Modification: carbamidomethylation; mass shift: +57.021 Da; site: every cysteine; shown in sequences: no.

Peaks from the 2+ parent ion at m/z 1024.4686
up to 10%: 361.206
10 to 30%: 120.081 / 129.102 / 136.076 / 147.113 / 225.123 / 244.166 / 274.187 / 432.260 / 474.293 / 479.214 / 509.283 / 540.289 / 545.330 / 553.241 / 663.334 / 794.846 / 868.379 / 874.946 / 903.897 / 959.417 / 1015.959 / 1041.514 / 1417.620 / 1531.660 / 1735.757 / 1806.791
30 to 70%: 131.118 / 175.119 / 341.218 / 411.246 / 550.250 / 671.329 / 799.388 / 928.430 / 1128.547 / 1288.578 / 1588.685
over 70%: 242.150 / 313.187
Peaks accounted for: {"242.150": "b2", "313.187": "b3", "928.430": "y7", "1588.685": "y13", "1288.578": "y10", "1128.547": "y9", "411.246": "y3", "175.119": "y1", "799.388": "y6", "671.329": "y5", "903.897": "y15^2", "540.289": "y4", "868.379": "y14^2", "1041.514": "y8", "1417.620": "y11", "1806.791": "y15", "274.187": "y2", "1735.757": "y14", "120.081": "Imm-F", "225.123": "b2-NH3", "1015.959": "precursor-NH3^2", "1531.660": "y12", "794.846": "y13^2", "959.417": "y16-NH3^2"}
Rank 1: LQAFGNECSIEQMEHVR
Estimated probability: 99%
PTMs: only the fixed ones; Formula: C85H134N26O29S2; Calculated mass: 2046.9251 Da; Mass error: -1.2 ppm; Source protein: Coiled-coil domain-containing protein 28A (CCDC28A, Q8IWP9); Residues: 194-210; Taxon: Homo sapiens; Residues the ladder does not order: L1-Q2

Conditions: Species of origin: Homo sapiens. The peptides come from proteins digested with trypsin. Fragmentation was done with HCD.